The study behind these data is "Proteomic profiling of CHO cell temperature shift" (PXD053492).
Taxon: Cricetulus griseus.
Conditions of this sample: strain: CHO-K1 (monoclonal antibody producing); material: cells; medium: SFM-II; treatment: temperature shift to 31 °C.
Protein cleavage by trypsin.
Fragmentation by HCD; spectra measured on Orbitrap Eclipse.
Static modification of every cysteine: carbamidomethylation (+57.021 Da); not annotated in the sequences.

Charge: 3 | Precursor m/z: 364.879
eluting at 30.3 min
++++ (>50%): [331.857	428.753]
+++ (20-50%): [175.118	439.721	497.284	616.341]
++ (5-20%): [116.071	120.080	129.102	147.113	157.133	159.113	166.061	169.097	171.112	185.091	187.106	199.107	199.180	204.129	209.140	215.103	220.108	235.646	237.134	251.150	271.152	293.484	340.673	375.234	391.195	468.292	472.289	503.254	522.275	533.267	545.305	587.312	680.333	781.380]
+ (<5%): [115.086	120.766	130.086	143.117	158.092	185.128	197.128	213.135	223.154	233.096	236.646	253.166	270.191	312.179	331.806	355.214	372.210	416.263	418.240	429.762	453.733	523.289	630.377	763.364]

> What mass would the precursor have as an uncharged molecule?
In daltons, 1091.615, from (m/z − 1.00728) × 3.

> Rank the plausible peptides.
VHLRPDSLR (prob. 0.95)

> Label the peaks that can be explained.
158.092	y1-NH3
175.118	y1
209.140	a2
237.134	b2
270.191	y2-H2O
331.857	y8+++
372.210	y6++
375.234	y3
428.753	y7++
497.284	y8++
587.312	y5
Probable co-eluting peptide: VDPTFDKDR [z=3] - b2 215.103, y3 418.240, y4 533.267, y5 680.333, y6 781.380